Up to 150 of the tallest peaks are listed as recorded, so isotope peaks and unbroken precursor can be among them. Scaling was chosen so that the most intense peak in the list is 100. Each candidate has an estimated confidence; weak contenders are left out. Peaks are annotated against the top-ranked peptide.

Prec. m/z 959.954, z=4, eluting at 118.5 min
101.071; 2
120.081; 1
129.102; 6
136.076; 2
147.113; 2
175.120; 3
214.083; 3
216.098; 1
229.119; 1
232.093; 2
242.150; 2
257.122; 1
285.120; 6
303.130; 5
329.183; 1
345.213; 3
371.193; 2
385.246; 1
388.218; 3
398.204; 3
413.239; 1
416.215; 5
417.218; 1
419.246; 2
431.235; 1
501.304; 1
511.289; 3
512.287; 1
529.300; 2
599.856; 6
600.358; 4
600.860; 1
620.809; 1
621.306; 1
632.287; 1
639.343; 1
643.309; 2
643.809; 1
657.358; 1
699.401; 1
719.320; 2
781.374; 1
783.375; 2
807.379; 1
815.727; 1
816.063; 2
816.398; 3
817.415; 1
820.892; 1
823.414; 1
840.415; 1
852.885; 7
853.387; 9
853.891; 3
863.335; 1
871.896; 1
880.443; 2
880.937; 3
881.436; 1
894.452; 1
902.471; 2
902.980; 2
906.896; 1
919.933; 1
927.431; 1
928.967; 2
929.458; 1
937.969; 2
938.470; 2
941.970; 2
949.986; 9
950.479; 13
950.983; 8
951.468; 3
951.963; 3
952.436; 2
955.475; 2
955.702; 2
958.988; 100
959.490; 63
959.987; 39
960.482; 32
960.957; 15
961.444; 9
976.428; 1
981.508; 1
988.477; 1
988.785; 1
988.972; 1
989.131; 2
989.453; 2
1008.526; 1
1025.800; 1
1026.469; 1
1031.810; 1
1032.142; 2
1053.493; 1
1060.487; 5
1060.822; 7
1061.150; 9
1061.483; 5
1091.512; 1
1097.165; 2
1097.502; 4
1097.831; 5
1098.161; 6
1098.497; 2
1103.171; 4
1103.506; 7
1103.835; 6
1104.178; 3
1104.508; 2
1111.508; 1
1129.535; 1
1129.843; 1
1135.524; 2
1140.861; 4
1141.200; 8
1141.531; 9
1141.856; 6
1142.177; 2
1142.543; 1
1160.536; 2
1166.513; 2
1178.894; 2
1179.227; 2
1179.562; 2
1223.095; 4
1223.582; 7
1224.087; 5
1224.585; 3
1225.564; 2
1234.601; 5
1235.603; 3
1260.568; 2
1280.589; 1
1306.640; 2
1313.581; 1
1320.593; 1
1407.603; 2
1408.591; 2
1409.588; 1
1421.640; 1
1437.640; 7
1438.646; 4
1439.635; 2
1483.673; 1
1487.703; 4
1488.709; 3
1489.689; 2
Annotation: 101.071 Q immonium, 129.102 y1-H2O, 147.113 y1, 214.083 b3-H2O, 216.098 internal GSA, 232.093 b3, 285.120 b4-H2O, 303.130 b4, 329.183 internal LQS, 385.246 internal SALL, 388.218 a5, 398.204 b5-H2O, 416.215 b5, 417.218 b5 M+1, 501.304 a6, 511.289 b6-H2O, 529.300 b6, 639.343 b7-H2O, 657.358 b7, 719.320 y14++, 781.374 y8, 783.375 y15++, 815.727 y23+++, 816.063 y23+++ M+1, 816.398 y23+++ M+2, 894.452 y9, 988.477 y19++, 988.785 y28+++, 988.972 y19++ M+1, 1060.487 y30+++, 1060.822 y30+++ M+1, 1061.150 y30+++ M+2, 1061.483 y30+++ M+3, 1103.171 y31+++, 1103.506 y31+++ M+1, 1103.835 y31+++ M+2, 1104.178 y31+++ M+3, 1129.535 b12-H2O, 1140.861 y32+++, 1141.200 y32+++ M+1, 1141.531 y32+++ M+2, 1141.856 y32+++ M+3, 1223.095 y23++, 1225.564 y12, 1280.589 y24++, 1437.640 y14, 1438.646 y14 M+1
Possible sequences:
1) SGSALLQSQSSTEDPKDEPAELKPDSEDLSSQSSASK with an M+1 precursor: 90%
Formula: C156H255N43O69
Explained intensity: 25%
Backbone bonds with an ion: 15 of 36
Protein match: E3 ubiquitin-protein ligase BRE1A (RNF20, Q5VTR2)
Taxon: Homo sapiens
Measured neutral mass: 3835.787 Da (M+1 peak)
Residues whose order the peaks leave open: S1-S3, S8-Q9, S10-E13, P15-E18, P19-L22, P24-D25, S26-D28, S30-S36

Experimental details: Sample: Homo sapiens. Sample conditions: material: cell line; strain: A2780. The peptides result from digestion with trypsin. Frag. method: HCD.